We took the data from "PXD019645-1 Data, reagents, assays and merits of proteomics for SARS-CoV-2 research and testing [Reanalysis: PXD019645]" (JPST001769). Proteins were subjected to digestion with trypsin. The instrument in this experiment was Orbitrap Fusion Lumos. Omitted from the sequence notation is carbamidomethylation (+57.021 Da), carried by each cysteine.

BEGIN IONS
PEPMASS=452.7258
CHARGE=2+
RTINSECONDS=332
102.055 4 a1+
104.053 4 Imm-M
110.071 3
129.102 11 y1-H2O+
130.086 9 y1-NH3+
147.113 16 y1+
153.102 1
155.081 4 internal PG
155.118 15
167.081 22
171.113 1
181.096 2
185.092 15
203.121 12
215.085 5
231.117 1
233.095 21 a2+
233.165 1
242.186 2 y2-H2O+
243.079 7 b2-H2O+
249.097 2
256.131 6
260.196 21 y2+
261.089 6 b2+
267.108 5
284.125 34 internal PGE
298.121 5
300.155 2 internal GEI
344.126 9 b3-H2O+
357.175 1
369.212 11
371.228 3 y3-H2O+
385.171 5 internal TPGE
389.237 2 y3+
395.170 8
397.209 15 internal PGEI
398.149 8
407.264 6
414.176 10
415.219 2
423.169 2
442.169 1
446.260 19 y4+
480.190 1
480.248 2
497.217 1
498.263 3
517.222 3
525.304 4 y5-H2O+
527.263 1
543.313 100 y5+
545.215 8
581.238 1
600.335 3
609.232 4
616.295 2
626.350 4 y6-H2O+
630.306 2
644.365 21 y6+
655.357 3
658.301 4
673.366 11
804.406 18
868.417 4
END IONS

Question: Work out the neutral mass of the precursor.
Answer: 903.437 Da; that is (m/z − 1.00728) times 2.

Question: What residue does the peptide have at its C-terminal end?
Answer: K (lysine).

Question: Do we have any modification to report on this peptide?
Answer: None.

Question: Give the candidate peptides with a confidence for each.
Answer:
1. EMTPGEIK - 99%

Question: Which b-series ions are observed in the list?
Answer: b2.